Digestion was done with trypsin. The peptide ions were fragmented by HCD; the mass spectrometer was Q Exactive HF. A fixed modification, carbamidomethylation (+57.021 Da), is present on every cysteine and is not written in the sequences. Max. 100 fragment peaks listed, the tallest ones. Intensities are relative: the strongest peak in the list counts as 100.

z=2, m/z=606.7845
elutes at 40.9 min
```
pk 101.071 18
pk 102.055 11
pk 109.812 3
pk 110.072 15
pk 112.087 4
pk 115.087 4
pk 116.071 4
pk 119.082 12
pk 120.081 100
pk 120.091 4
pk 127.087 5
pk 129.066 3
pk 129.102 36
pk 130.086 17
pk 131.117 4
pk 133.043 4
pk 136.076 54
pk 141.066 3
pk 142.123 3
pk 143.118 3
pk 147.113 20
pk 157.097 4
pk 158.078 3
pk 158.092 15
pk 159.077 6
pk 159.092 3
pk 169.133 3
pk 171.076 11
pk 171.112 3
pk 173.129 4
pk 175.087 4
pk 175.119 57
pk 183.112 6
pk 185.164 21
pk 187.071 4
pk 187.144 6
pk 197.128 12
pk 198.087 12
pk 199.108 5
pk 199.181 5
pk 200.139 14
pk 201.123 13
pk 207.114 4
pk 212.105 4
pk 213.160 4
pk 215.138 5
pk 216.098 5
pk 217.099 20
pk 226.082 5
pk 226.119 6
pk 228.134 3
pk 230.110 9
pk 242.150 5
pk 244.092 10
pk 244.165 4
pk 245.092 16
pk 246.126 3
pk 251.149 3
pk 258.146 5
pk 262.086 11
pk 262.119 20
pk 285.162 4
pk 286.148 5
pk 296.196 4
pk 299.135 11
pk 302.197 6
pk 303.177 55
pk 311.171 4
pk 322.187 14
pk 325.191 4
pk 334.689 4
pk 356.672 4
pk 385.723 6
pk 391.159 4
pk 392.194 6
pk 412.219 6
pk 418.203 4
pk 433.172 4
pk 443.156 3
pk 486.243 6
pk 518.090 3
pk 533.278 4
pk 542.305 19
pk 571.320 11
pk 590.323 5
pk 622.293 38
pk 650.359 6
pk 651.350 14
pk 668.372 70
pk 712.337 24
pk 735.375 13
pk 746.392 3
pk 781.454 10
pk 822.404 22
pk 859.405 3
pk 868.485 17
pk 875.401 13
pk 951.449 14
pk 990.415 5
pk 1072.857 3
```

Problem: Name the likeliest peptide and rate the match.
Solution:
* FNESIGFDQR 99%

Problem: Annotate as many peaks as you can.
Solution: immonium Q at 101.071, immonium E at 102.055, immonium R-NH3 at 112.087, immonium F at 120.081, y1-NH3 at 158.092, y1 at 175.119, b2-NH3 at 245.092, int SIG at 258.146, b2 at 262.119, y2-NH3 at 286.148, y2 at 303.177, b3 at 391.159, y3 at 418.203, y5 at 622.293, y6 at 735.375, y7 at 822.404, y8 at 951.449

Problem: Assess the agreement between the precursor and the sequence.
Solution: The error is -2.2 ppm relative to the theoretical m/z of 606.7858.

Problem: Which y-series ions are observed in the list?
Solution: y1, y2, y3, y5, y6, y7 and y8.

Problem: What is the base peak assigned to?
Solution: m/z 120.081 = immonium F; the immonium ion of phenylalanine.